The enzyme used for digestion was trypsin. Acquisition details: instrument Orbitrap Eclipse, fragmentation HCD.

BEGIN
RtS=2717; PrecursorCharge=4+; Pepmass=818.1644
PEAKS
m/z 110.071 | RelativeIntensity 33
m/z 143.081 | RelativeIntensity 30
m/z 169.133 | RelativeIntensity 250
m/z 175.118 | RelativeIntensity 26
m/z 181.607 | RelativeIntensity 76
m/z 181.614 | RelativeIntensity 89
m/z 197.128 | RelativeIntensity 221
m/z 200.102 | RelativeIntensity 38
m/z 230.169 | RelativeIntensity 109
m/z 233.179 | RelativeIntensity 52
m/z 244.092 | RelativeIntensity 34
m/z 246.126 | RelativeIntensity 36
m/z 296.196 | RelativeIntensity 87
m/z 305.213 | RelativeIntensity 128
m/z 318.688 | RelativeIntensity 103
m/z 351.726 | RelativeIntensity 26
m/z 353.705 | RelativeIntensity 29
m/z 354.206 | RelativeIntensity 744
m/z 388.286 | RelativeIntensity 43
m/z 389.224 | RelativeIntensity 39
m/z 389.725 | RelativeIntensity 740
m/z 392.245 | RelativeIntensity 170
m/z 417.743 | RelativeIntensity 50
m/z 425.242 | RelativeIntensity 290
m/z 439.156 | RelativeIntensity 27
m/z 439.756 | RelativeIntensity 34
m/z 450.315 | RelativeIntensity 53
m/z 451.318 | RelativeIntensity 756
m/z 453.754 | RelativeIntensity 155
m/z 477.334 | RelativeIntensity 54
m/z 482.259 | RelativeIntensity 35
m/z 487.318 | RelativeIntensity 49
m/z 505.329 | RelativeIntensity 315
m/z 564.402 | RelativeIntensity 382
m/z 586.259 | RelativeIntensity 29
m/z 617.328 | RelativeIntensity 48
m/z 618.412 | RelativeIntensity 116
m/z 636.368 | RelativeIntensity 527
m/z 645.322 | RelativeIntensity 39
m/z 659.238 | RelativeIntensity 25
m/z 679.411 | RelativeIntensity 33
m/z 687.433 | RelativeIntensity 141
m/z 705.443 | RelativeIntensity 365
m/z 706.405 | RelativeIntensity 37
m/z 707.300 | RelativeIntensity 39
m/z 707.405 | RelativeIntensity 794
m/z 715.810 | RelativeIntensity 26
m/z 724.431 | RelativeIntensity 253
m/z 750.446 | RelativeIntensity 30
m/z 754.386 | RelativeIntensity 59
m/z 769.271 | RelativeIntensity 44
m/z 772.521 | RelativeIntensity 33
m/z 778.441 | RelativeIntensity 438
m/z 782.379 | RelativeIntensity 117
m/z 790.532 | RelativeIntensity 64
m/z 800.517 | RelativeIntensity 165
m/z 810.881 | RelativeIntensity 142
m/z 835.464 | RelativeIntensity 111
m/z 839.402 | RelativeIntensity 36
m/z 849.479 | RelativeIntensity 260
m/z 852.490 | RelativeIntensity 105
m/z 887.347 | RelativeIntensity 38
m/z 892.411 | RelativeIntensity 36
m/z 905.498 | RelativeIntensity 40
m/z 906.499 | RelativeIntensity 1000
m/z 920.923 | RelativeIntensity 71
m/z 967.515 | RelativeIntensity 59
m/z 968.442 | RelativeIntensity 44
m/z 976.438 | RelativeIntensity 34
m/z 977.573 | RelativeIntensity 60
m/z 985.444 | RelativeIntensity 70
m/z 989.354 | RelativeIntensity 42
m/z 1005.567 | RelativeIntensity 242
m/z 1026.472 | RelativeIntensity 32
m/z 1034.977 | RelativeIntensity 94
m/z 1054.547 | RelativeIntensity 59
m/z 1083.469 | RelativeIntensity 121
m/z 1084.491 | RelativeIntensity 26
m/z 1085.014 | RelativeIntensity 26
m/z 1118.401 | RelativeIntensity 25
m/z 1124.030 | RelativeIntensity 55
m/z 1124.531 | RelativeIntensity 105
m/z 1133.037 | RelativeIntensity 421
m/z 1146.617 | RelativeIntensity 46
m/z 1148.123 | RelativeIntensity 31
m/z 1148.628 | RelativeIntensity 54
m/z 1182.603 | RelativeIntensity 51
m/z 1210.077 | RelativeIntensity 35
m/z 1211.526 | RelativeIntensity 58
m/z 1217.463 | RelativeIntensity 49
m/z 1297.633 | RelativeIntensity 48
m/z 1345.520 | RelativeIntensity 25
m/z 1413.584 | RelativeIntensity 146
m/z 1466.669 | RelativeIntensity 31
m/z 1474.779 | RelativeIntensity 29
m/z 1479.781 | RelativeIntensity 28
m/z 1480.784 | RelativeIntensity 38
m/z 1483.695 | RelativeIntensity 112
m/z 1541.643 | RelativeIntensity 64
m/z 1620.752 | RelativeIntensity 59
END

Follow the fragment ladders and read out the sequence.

Given a precursor m/z of 818.1644 and a charge of 4+, the neutral mass equals 3268.628 Da.

y series | from C-terminus | start H2O + H+ (19.018):
y1 451.318: +432.300 = K(+304.21)
y2 564.402: +113.084 = L/I
y3 724.431: +160.029 = C(+57.02)
y4 852.490: +128.059 = Q
y5 967.515: +115.025 = D
y6 1054.547: +87.032 = S
y7 1182.603: +128.056 = Q
y8 1297.633: +115.030 = D
y? 1483.695: +186.062 = a gap (could be W, or A + D, or E + G, in either order)
y? 1620.752: +137.057 = H
Delta mass, final y ion to intact peptide (MH+): 1648.88 = a gap, left open

The b series is read from the N-terminus and starts from a proton (1.007):
b1 392.245: +391.238 = S with the terminal +304.21
b2 505.329: +113.084 = L/I
b3 636.368: +131.039 = M
b4 707.405: +71.037 = A
b5 778.441: +71.036 = A
b6 849.479: +71.038 = A
b7 906.499: +57.020 = G
b8 1005.567: +99.068 = V

Across the two ladders, b 1005.567 to the complement of y 1620.752: 644.32 = a gap, left open

Together the steps give [TMTpro]-SLMAAAGV[644.32 Da]H[186.062 Da]DQSDQC[Carbamidomethyl]LK[TMTpro], with each open stretch written as its mass. Any L could be I.

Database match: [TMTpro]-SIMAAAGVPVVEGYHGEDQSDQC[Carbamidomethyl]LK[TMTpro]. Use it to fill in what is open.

644.32 = PVVEGY (calculated 644.317)
186.062 = GE (calculated 186.064)
Peptide mass: 3268.635 Da (calculated).

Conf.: 99%
Matched peaks: 110.071 = imm H; 143.081 = internal AA; 169.133 = internal VP-CO; 197.128 = internal VP; 200.102 = internal AAG; 244.092 = internal DQ; 296.196 = internal VPV; 305.213 = intact tag; 354.206 = y3-NH3^2+; 392.245 = b1; 439.156 = internal HGED; 451.318 = y1; 477.334 = a2; 482.259 = internal PVVEG; 487.318 = b2-H2O; 505.329 = b2; 564.402 = y2; 636.368 = b3; 645.322 = internal PVVEGY; 679.411 = a4; 707.405 = b4; 724.431 = y3; 750.446 = a5; 778.441 = b5; 810.881 = y11^2+; 835.464 = y4-NH3; 849.479 = b6; 852.490 = y4; 892.411 = y12^2+; 906.499 = b7; 920.923 = y13^2+; 967.515 = y5; 976.438 = y14-H2O^2+; 977.573 = a8; 985.444 = y14^2+; 1005.567 = b8; 1026.472 = y15-NH3^2+; 1034.977 = y15^2+; 1054.547 = y6; 1124.030 = y17-H2O^2+; 1124.531 = y17-NH3^2+; 1133.037 = y17^2+; 1182.603 = y7; 1297.633 = y8; 1466.669 = y10-NH3; 1483.695 = y10; 1620.752 = y11